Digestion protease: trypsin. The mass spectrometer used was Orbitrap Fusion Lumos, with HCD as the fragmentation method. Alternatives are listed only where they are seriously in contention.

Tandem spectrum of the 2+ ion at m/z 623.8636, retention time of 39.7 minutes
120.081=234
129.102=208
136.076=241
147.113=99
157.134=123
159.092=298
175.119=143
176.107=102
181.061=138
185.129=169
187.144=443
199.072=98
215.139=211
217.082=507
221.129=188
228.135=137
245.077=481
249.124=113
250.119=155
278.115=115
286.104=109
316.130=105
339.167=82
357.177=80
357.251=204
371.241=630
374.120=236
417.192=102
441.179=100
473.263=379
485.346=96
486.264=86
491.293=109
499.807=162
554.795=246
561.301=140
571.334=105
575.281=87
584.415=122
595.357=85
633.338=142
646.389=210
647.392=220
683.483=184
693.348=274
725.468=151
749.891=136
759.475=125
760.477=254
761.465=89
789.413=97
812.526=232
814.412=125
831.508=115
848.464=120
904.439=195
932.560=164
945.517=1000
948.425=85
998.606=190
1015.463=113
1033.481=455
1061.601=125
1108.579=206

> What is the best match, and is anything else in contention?
FTWEVVKPLK - 99%

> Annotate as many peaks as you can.
imm. F at 120.081, y1-H2O at 129.102, y1 at 147.113, imm. W at 159.092, a2 at 221.129, b2 at 249.124, y3 at 357.251, b3-H2O at 417.192, y4 at 485.346, y8-NH3++ at 491.293, y8++ at 499.807, y5 at 584.415, y6 at 683.483, y7 at 812.526, y8 at 998.606